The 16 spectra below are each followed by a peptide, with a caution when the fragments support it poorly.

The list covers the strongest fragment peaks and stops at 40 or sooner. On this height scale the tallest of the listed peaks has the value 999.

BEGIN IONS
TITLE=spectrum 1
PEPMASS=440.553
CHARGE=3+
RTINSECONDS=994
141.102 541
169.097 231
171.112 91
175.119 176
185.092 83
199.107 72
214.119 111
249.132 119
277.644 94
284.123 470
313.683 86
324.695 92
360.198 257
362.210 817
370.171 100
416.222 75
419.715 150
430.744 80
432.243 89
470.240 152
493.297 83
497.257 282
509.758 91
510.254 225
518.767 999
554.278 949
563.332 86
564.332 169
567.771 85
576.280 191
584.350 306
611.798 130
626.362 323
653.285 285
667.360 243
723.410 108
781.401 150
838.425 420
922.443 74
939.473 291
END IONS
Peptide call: PADPTGNLGHNAR, probability 0.99
Modified residues: none
Fragment matches:
141.102: a2
169.097: b2
171.112: internal LG
175.119: y1
199.107: internal PT
249.132: y4++
277.644: y5++
284.123: b3
360.198: y3
370.171: internal PTGN
419.715: y8++
470.240: y9++
497.257: y4
509.758: y10-H2O++
510.254: y10-NH3++
518.767: y10++
554.278: y5
567.771: y11-NH3++
576.280: y11++
611.798: y12++
653.285: b7
667.360: y6
781.401: y7
838.425: y8
922.443: y9-NH3
939.473: y9

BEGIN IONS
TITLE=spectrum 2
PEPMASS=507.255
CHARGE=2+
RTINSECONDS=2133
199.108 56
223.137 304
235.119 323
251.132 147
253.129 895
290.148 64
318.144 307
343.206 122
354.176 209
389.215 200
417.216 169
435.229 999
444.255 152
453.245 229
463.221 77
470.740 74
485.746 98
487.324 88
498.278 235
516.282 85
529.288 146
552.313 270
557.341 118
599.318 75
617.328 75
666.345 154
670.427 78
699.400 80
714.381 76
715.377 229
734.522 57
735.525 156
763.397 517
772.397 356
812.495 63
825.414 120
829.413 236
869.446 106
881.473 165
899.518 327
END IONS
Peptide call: [+43.0058]-TPGYVVTPH, probability 0.99
Modified residues: carbamylation on the N-terminus
Fragment matches:
235.119: y2-H2O
253.129: y2
318.144: internal PGY
354.176: y3
417.216: internal PGYV
435.229: y8++
453.245: y4
516.282: internal PGYVV
552.313: y5
617.328: internal PGYVVT
715.377: y6
772.397: y7
869.446: y8

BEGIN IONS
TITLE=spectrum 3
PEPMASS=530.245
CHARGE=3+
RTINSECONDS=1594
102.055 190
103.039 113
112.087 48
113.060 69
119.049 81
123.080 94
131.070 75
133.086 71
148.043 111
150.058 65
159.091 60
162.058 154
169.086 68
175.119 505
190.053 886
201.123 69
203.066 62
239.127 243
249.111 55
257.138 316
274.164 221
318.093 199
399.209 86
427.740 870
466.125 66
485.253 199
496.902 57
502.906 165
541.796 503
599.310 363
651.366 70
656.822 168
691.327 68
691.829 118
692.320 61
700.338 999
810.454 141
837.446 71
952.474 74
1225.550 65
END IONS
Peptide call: [+42.0106]-M[+15.9949]SDDIDWLRSHR, probability 0.99
Modified residues: acetylation on the N-terminus and oxidation on M1
Fragment matches:
112.087: imm(R-NH3)
159.091: imm(W)
162.058: a1
175.119: y1
190.053: b1
203.066: internal SD
318.093: internal SDD
399.209: y3
427.740: y6++
485.253: y7++
541.796: y8++
599.310: y9++
651.366: y5-NH3
656.822: y10++
691.327: y11-H2O++
691.829: y11-NH3++
700.338: y11++
837.446: y6-NH3
952.474: y7-NH3

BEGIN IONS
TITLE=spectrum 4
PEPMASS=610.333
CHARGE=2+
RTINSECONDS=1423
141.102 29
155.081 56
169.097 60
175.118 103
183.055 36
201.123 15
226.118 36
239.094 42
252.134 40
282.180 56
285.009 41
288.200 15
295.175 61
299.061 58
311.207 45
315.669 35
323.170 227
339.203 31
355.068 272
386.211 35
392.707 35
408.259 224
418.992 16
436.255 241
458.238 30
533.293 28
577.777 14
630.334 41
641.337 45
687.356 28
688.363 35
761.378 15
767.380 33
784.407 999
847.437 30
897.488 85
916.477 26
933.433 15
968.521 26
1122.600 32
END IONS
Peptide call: PGPALPGPFPGGR, probability 0.99
Modified residues: none
Fragment matches:
141.102: internal PA-CO
155.081: b2
169.097: internal PA
175.118: y1
226.118: internal GPA
252.134: b3
282.180: internal PAL
295.175: a4
315.669: y6++
323.170: b4
339.203: internal GPAL
386.211: y4
392.707: y8++
408.259: a5
436.255: b5
630.334: y6
687.356: y7
767.380: y8-NH3
784.407: y8
897.488: y9
968.521: y10
1122.600: y12

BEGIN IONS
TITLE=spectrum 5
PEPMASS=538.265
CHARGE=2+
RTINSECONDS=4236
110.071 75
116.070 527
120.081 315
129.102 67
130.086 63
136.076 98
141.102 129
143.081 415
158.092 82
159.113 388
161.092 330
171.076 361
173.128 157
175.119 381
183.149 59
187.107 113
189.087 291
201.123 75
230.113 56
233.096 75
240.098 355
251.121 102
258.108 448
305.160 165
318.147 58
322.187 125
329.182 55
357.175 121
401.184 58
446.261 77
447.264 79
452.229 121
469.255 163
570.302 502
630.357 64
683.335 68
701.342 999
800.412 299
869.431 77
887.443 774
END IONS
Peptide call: STSVMTFFR, probability 0.99
Modified residues: none
Fragment matches:
120.081: imm(F)
158.092: y1-NH3
159.113: internal SV-CO
161.092: a2
171.076: b2-H2O
175.119: y1
187.107: internal SV
189.087: b2
233.096: internal MT
258.108: b3-H2O
305.160: y2-NH3
318.147: internal SVM
322.187: y2
357.175: b4-H2O
452.229: y3-NH3
469.255: y3
570.302: y4
683.335: y5-H2O
701.342: y5
800.412: y6
869.431: y7-H2O
887.443: y7

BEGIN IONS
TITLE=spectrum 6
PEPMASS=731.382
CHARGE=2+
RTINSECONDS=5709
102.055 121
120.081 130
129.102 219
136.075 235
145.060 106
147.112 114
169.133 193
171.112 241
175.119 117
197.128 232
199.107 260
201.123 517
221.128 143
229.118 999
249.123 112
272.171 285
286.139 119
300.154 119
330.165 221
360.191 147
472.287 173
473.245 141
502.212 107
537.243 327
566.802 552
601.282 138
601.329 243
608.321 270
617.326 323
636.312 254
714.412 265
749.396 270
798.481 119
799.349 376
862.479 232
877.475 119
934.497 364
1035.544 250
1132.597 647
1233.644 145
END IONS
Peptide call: VETPTGYIESLPR, probability 0.99
Modified residues: none
Fragment matches:
102.055: imm(E)
136.075: imm(Y)
171.112: internal TP-CO
175.119: y1
199.107: internal TP
201.123: a2
229.118: b2
272.171: y2
300.154: internal TPT
330.165: b3
472.287: y4
566.802: y10++
601.329: y5
608.321: y11-H2O++
617.326: y11++
714.412: y6
877.475: y7
934.497: y8
1035.544: y9
1132.597: y10
1233.644: y11

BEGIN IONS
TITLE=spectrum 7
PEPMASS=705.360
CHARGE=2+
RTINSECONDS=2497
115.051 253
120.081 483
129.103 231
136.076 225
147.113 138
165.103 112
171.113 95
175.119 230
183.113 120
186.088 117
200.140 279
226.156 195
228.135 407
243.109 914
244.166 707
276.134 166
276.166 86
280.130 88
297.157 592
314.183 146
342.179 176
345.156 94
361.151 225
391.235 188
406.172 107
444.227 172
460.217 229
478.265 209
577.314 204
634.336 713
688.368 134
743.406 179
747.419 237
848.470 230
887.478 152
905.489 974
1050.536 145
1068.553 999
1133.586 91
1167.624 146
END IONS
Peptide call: GGQVYGTLGGMLTR, probability 0.90
Modified residues: none
Fragment matches:
115.051: b2
136.076: imm(Y)
171.113: internal LG
175.119: y1
186.088: internal GQ
200.140: internal QV-CO
228.135: internal QV
243.109: b3
276.166: y2
314.183: a4
342.179: b4
577.314: y5
634.336: y6
747.419: y7
848.470: y8
887.478: y9-H2O
905.489: y9
1050.536: y10-H2O
1068.553: y10
1167.624: y11

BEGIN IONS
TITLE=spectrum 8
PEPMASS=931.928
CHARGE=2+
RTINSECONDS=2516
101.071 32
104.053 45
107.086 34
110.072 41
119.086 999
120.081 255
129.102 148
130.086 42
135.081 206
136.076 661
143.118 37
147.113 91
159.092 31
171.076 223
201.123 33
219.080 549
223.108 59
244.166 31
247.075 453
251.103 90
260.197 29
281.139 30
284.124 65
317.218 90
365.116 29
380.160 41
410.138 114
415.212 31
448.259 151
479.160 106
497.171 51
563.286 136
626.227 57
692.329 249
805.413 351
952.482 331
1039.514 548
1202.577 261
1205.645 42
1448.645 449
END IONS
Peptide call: [+43.0058]-NEKDMYSFLEDMGLK, probability 0.80 / NEK[+43.0058]DMYSFLEDMGLK, probability 0.05
Fragment matches (best match):
104.053: imm(M)
120.081: imm(F)
129.102: y1-H2O
130.086: y1-NH3
136.076: imm(Y)
147.113: y1
219.080: internal DM-CO
223.108: internal YS-CO
247.075: internal DM
251.103: internal YS
260.197: y2
317.218: y3
410.138: internal DMY
448.259: y4
497.171: internal DMYS
563.286: y5
692.329: y6
805.413: y7
952.482: y8
1039.514: y9
1202.577: y10
1448.645: y12

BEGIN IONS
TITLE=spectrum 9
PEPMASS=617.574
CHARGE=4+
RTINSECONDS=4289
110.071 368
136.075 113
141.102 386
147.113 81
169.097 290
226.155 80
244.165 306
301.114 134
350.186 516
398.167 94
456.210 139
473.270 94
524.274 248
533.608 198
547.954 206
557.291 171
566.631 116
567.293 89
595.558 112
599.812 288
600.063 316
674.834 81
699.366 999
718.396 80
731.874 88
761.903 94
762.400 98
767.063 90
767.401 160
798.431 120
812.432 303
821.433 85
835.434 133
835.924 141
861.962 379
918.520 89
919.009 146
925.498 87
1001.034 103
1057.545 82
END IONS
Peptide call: APANDYLVTSHIHLHVPEGATPK, probability 0.99
Modified residues: none
Fragment matches:
110.071: imm(H)
136.075: imm(Y)
141.102: a2
147.113: y1
169.097: b2
226.155: y2-H2O
244.165: y2
301.114: internal AND
350.186: y7++
398.167: internal PAND
456.210: internal PEGAT
473.270: y5
557.291: b15+++
599.812: y22++++
600.063: y22++++ isotope
699.366: y7
718.396: y13++
761.903: y14++
762.400: y14++ isotope
767.063: y21+++
767.401: y21+++ isotope
798.431: y8
812.432: y15++
835.434: b15++
861.962: y16++
918.520: y17++
1057.545: y19++

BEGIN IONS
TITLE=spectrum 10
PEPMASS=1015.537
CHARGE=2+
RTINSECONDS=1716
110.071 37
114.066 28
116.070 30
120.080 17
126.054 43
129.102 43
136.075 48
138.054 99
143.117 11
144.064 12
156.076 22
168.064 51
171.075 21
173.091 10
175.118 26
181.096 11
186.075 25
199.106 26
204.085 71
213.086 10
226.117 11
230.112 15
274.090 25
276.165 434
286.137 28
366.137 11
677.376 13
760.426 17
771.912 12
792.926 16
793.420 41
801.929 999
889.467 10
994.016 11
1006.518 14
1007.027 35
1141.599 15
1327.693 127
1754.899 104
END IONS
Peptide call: AIQDPRLFAEEKAVADTR, probability 0.90
Modified residues: none
Fragment matches:
120.080: imm(F)
175.118: y1
213.086: internal DP
276.165: y2
286.137: internal VAD
760.426: y7
792.926: y14-H2O++
793.420: y14-NH3++
801.929: y14++
889.467: y8
1006.518: precursor-H2O++
1007.027: precursor-NH3++
1141.599: b10
1754.899: b16

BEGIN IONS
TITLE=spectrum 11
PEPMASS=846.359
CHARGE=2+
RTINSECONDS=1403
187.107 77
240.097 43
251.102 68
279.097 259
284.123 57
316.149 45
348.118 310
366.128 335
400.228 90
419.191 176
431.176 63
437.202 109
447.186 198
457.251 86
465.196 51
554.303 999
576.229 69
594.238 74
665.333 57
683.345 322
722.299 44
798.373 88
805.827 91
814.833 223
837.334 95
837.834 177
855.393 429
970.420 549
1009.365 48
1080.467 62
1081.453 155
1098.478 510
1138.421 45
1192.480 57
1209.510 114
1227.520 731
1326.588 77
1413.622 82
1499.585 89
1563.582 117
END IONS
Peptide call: YDSVEQDGDEPGPQR, probability 0.99
Modified residues: none
Fragment matches:
187.107: internal SV
251.102: a2
279.097: b2
284.123: internal EPG
316.149: internal SVE
348.118: b3-H2O
366.128: b3
400.228: y3
419.191: y8-H2O++
431.176: internal DSVE
437.202: a4
447.186: b4-H2O
457.251: y4
465.196: b4
554.303: y5
576.229: b5-H2O
594.238: b5
665.333: y6-H2O
683.345: y6
722.299: b6
798.373: y7
855.393: y8
970.420: y9
1009.365: b9
1080.467: y10-H2O
1081.453: y10-NH3
1098.478: y10
1138.421: b10
1209.510: y11-H2O
1227.520: y11
1326.588: y12
1413.622: y13
1499.585: b14-H2O

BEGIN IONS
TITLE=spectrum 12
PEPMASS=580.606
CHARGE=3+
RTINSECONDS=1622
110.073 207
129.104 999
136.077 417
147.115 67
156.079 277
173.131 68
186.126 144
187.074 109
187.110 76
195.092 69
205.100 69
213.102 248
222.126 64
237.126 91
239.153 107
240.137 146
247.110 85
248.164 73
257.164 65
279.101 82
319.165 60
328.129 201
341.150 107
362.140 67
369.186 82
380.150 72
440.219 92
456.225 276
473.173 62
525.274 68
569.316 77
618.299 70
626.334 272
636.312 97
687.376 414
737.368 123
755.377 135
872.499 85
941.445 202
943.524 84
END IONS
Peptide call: KQYDTYGEEGLKDGH, probability 0.99
Modified residues: none
Fragment matches:
110.073: imm(H)
136.077: imm(Y)
156.079: y1
187.074: internal GE
195.092: y2-H2O
213.102: y2
239.153: b2-H2O
240.137: b2-NH3
257.164: b2
279.101: internal YD
328.129: y3
362.140: internal YDT-H2O
369.186: y7-H2O++
380.150: internal YDT
456.225: y4
569.316: y5
618.299: b5-H2O
626.334: y6
636.312: b5
737.368: y7-H2O
755.377: y7
941.445: y9

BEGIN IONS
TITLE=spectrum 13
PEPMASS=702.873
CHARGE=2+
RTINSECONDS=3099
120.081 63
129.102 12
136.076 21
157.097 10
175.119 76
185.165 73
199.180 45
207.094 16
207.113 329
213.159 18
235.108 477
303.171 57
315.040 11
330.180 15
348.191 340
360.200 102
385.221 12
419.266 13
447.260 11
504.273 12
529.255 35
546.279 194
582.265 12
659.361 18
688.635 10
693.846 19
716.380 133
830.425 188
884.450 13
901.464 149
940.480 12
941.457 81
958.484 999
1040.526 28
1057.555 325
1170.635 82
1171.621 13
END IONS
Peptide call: SFLVGANGIWGQR, probability 0.99
Modified residues: none
Fragment matches:
120.081: imm(F)
129.102: internal VG-CO
157.097: internal VG
175.119: y1
185.165: internal LV-CO
207.113: a2
213.159: internal LV
235.108: b2
330.180: b3-H2O
348.191: b3
360.200: y3
419.266: a4
447.260: b4
529.255: y4-NH3
546.279: y4
659.361: y5
716.380: y6
830.425: y7
901.464: y8
941.457: y9-NH3
958.484: y9
1040.526: y10-NH3
1057.555: y10
1170.635: y11

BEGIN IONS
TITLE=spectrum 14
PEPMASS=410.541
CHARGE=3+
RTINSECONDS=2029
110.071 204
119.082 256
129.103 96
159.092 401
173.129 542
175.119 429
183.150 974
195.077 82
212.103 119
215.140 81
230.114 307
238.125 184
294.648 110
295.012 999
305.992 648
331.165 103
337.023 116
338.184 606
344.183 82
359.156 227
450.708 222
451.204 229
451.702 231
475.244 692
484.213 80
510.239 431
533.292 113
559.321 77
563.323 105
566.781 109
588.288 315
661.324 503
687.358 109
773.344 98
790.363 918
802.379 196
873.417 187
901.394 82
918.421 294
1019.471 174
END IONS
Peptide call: PITQEWHYR, probability 0.99
Modified residues: none
Fragment matches:
110.071: imm(H)
159.092: imm(W)
175.119: y1
183.150: a2
212.103: internal TQ-H2O
215.140: internal IT
230.114: internal TQ
238.125: y3++
331.165: y4++
338.184: y2
359.156: internal TQE
450.708: y6-H2O++
451.204: y6-NH3++
451.702: y6-NH3++ isotope
475.244: y3
510.239: y7++
566.781: y8++
661.324: y4
773.344: y5-NH3
790.363: y5
901.394: y6-NH3
918.421: y6
1019.471: y7

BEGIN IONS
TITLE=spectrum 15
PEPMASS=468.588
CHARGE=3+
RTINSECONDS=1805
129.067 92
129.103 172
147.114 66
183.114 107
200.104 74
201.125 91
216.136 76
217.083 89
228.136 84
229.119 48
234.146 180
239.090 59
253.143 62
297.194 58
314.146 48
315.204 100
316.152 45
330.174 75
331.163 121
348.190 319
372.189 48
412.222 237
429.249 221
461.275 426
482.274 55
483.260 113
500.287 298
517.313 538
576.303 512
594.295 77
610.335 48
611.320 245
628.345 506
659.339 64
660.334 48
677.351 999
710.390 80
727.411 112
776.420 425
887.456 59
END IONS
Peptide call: KSVNAQVTDINSK, probability 0.99
Modified residues: none
Fragment matches:
129.103: y1-H2O
147.114: y1
183.114: internal VT-H2O
200.104: internal AQ
201.125: internal VT
216.136: b2
217.083: internal TD
228.136: internal QV
229.119: internal DI
234.146: y2
297.194: b3-H2O
314.146: internal NAQ
315.204: b3
316.152: internal VTD
331.163: y3-NH3
348.190: y3
372.189: internal SVNA
412.222: b4-NH3
429.249: b4
461.275: y4
482.274: b5-H2O
483.260: b5-NH3
500.287: b5
576.303: y5
610.335: b6-H2O
611.320: b6-NH3
628.345: b6
659.339: y6-H2O
677.351: y6
710.390: b7-NH3
727.411: b7
776.420: y7
887.456: y8-NH3

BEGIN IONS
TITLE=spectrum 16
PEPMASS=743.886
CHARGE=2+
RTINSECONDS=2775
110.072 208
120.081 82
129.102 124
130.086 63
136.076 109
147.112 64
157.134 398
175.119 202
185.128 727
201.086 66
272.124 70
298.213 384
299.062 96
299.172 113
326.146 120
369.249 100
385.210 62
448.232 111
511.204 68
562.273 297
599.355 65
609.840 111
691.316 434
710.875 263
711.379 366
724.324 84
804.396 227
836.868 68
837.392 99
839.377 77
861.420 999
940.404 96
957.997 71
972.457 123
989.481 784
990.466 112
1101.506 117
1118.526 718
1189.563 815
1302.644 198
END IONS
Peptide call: ALIAEQGLENSWR, probability 0.99
Modified residues: none
Fragment matches:
157.134: a2
175.119: y1
185.128: b2
201.086: internal AE
298.213: b3
299.172: internal QGL
369.249: b4
448.232: y3
562.273: y4
691.316: y5
804.396: y6
861.420: y7
972.457: y8-NH3
989.481: y8
1101.506: y9-NH3
1118.526: y9
1189.563: y10
1302.644: y11

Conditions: Sample organism: Homo sapiens. Fragmentation was carried out by HCD.